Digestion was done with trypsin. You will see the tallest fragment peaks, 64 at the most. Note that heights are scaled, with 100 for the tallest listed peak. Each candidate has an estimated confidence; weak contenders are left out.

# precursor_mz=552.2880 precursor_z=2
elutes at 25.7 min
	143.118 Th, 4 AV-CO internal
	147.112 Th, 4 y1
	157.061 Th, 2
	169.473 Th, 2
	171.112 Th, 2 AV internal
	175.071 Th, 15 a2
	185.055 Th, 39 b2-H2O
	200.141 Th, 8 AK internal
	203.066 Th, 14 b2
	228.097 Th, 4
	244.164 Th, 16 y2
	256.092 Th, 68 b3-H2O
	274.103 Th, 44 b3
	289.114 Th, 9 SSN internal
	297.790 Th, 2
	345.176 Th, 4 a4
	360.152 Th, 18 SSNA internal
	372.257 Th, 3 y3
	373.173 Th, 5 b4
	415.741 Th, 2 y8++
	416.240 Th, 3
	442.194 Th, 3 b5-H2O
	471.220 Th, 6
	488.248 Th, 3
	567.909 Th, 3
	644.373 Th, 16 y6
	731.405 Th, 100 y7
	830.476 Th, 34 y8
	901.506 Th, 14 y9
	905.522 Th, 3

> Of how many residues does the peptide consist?
Length: 11 residues.

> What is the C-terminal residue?
Lysine, written K.

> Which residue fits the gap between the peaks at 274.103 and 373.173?
It works out to 99.070, which fits valine (V) (residue mass 99.068).

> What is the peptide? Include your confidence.
DSAVSSNAKPK
Match probability: 99%
Other candidates: none

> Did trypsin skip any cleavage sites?
None.